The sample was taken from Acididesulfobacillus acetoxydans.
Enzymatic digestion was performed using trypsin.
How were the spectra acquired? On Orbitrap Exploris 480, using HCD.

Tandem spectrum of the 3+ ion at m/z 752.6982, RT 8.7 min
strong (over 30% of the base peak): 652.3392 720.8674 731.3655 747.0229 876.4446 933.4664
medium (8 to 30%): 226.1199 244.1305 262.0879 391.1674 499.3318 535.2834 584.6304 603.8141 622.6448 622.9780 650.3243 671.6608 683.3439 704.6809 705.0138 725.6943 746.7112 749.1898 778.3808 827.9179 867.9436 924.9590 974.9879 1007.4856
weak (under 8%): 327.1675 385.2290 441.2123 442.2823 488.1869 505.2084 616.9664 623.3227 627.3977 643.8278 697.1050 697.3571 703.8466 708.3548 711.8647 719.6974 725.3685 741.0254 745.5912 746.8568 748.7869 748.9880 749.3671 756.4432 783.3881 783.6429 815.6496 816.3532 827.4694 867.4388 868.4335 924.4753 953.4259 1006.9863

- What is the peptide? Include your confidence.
  GSVM[+15.9949]NPVDHPHGGGEGRNPIGR
Chance of being right: 99%

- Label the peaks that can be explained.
  m/z 226.1199: b3-H2O+
m/z 244.1305: b3+
m/z 262.0879: internal-M[+15.9949]N
m/z 327.1675: b4-CH4SO+
m/z 385.2290: y7++
m/z 391.1674: b4+
m/z 441.2123: b5-CH4SO+
m/z 442.2823: y4+
m/z 488.1869: b5-NH3+
m/z 505.2084: b5+
m/z 535.2834: y11++
m/z 603.8141: y12++
m/z 643.8278: y13-NH3++
m/z 652.3392: y13++
m/z 671.6608: y19+++
m/z 704.6809: y20+++
m/z 705.0138: y20+++ 13C
m/z 711.8647: y14-H2O++
m/z 720.8674: y14++
m/z 731.3655: prec-CH4SO+++
m/z 747.0229: prec-NH3+++
m/z 778.3808: y15++
m/z 816.3532: b8+
m/z 827.9179: y16++
m/z 867.4388: y17-H2O++
m/z 867.9436: y17-NH3++
m/z 876.4446: y17++
m/z 924.4753: y18-H2O++
m/z 924.9590: y18-NH3++
m/z 933.4664: y18++
m/z 953.4259: b9+
m/z 974.9879: y19-CH4SO++
m/z 1006.9863: y19++
m/z 1007.4856: y19++ 13C